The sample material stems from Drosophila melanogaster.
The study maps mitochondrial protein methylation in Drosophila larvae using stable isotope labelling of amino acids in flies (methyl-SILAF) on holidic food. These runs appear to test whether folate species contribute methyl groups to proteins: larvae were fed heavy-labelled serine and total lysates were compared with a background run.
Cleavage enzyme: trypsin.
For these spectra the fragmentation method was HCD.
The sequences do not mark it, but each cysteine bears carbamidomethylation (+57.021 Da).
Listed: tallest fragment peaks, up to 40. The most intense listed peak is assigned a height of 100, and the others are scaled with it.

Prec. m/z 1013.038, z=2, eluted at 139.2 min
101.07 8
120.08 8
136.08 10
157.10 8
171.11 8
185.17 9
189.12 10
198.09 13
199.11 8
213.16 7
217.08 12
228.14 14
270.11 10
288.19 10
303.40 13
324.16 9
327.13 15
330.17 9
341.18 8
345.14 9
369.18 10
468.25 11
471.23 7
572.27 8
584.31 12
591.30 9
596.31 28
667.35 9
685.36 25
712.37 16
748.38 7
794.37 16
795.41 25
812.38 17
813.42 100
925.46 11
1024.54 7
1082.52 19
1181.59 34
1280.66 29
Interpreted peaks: 189.12: y2 | 288.19: y3 | 199.11: b2 | 572.27: b5 | 685.36: b6 | 813.42: b7 | 1082.52: b10 | 1181.59: b11 | 1280.66: b12 | 667.35: b6-H2O | 795.41: b7-H2O | 171.11: a2 | 157.10: internal VG | 185.17: internal IV-CO | 213.16: internal IV | 217.08: internal SE | 228.14: internal VQ | 270.11: internal PGD | 324.16: internal PPE | 327.13: internal QSE-H2O | 330.17: internal SEI | 345.14: internal QSE | 369.18: internal PGDV | 468.25: internal PGDVV | 471.23: internal PPEF | 584.31: internal PPEFL | 596.31: internal PGDVVQ | 712.37: internal PPEFLQ | 101.07: imm(Q) | 120.08: imm(F)
Possible sequences:
1) TPPEFLQPGDVVQSEIVGL (confidence 0.99)
Elemental formula: C92H145N21O30; Monoisotopic mass: 2024.0466 Da; Bonds covered: 9 of 18; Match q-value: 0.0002; Source protein: GH23390p (Dmel\CG6028, Q95SI7)